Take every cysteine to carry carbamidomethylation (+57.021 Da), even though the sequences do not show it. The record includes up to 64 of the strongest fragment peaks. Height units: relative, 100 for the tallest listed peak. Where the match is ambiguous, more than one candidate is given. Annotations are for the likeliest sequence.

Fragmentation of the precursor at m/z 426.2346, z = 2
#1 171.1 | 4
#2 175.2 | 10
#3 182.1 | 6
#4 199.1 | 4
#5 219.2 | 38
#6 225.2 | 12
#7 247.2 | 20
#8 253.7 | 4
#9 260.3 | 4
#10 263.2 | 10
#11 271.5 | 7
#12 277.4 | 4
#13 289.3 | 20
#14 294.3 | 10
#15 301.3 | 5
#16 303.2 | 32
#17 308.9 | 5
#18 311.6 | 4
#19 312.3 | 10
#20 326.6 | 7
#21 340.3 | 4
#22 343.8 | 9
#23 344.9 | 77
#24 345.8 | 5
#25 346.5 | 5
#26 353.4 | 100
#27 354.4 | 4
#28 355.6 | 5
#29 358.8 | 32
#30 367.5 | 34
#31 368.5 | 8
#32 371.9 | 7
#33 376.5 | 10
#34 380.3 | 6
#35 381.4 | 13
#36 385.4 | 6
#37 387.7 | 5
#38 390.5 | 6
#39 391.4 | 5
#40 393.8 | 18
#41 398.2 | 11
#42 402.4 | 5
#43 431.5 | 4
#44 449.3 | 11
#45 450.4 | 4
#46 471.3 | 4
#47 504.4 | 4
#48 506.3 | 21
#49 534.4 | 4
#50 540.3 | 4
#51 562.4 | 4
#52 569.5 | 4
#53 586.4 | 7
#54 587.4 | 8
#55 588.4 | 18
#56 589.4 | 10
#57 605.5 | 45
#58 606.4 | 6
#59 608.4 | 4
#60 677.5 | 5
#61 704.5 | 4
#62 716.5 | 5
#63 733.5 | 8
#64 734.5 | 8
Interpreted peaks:
175.2: y1 +R
312.3: y2 +H
449.3: y3 +H
506.3: y4 +G
605.5: y5 +V
303.2: y5++
704.5: y6 +V
247.2: b2 +FV
540.3: b5 +VGH
677.5: b6 +H
294.3: y2-H2O
587.4: y5-H2O
588.4: y5-NH3
385.4: b4-H2O
219.2: a2
450.4: y3 iso1
606.4: y5 iso1
Possible identities: {"FVVGHHR": "99%"}
Cleavages seen: 6 of 6; Protein: Period circadian protein (per, P07663); Residues: 488-494; Organism: Drosophila melanogaster; Order taken from the database: none

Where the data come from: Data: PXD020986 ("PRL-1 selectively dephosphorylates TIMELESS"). Source species: Drosophila melanogaster. Sample conditions: strain: S2; material: cells, immunoprecipitated gel band. Proteolysis was carried out with trypsin. The measurements used LTQ Orbitrap Elite as the mass spectrometer and CID for fragmentation. Fragment masses are of low resolution, good to about 0.5 m/z.